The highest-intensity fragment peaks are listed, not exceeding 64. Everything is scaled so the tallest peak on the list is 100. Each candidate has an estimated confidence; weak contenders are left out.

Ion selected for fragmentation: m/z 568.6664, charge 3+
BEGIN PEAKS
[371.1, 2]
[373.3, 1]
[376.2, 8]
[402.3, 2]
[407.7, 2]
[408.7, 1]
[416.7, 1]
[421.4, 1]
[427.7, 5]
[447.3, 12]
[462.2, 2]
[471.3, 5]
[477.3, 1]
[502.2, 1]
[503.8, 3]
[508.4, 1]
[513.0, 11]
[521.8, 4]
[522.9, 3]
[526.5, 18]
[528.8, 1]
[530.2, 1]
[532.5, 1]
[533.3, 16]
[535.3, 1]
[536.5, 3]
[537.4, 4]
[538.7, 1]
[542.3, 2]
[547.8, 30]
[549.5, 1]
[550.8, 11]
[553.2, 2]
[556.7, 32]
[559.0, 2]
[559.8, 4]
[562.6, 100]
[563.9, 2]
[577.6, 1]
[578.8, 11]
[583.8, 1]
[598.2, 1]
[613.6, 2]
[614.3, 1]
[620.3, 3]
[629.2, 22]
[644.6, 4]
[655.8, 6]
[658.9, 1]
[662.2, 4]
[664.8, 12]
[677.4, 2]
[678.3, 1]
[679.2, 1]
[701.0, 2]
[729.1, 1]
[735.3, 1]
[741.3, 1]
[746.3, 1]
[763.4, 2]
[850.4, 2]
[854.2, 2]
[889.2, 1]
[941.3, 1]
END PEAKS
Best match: [TMT6plex]-H[Carbamidomethyl]FVALSTNTAK[TMT6plex]
Probability correct: 70%
Alternative assignments: none found
Precursor neutral mass: 1702.977 Da
Fragment assignments: 376.2 y(1), 427.7 b(5)++, 447.3 y(2), 471.3 b(6)++, 513.0 b(7)-H2O++, 521.8 b(7)++, 562.6 parent-H2O+++, 578.8 b(8)++, 620.3 b(9)-H2O++, 629.2 b(9)++, 655.8 b(10)-H2O++, 662.2 y(4), 664.8 b(10)++

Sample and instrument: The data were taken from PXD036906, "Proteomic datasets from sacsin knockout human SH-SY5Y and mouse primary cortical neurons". Species of origin: Mus musculus. Enzyme: trypsin. Peptides were fragmented with CID. The fragment scans are low resolution (about ±0.5 m/z).